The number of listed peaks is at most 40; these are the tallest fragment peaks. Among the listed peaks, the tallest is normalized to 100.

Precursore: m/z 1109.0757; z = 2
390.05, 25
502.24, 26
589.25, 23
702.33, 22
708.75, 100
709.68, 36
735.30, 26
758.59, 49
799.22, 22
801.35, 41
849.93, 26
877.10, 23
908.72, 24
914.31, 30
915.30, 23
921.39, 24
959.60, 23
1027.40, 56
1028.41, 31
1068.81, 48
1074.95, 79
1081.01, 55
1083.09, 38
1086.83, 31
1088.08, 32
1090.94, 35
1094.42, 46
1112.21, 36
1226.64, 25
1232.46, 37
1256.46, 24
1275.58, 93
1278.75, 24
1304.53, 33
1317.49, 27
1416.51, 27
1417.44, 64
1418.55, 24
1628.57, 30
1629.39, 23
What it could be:
  [+57.0215]-IETELRDIC[+57.0215]NDVLSLLEK (0.55)
  IE[+57.0215]TELRDIC[+57.0215]NDVLSLLEK (0.15)
Too few site-determining ions to place the modification firmly.
Fragment annotation under the best match: y4 = 502.24; y5 = 589.25; y6 = 702.33; b11++ = 708.75; b6 = 799.22; y7 = 801.35; y15++ = 908.72; b7 = 914.31; b7 iso1 = 915.30; y16++ = 959.60; b8 = 1027.40; b8 iso1 = 1028.41; b11 = 1416.51; y12 = 1418.55; b13 = 1628.57; b13 iso1 = 1629.39

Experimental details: Digestion: trypsin. Method used for fragmentation: CID. Fragment tolerance: 0.5 m/z.